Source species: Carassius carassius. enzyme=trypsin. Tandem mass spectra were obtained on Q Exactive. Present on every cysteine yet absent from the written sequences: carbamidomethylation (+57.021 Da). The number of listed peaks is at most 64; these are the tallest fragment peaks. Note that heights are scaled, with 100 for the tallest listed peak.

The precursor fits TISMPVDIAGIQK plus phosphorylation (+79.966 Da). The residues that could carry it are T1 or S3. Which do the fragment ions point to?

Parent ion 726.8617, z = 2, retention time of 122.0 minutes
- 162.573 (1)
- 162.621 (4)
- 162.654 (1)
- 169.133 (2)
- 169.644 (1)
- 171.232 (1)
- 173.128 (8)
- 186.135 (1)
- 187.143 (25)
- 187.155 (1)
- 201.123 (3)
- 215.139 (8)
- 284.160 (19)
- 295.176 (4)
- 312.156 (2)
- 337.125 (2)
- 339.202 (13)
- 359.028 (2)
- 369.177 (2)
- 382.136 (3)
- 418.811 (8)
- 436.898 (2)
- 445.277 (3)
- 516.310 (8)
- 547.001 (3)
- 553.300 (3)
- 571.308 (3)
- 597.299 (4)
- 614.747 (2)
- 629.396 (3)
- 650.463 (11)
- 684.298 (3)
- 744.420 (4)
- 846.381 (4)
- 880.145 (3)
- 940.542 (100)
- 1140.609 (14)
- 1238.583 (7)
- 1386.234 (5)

S3 bears the modification, and the peptide is TIS(+79.97)MPVDIAGIQK. The assignment to S3 agrees with b2 at 215.139 and y11 at 1238.583, while the assignment to T1 does not.

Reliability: near certain
Assignments:
187.143	a2
215.139	b2
284.160	b3-H3PO4
312.156	int. PVD
382.136	b3
445.277	y4
516.310	y5
553.300	int. PVDIAG
629.396	y6
744.420	y7
940.542	y9
1140.609	y11-H3PO4
1238.583	y11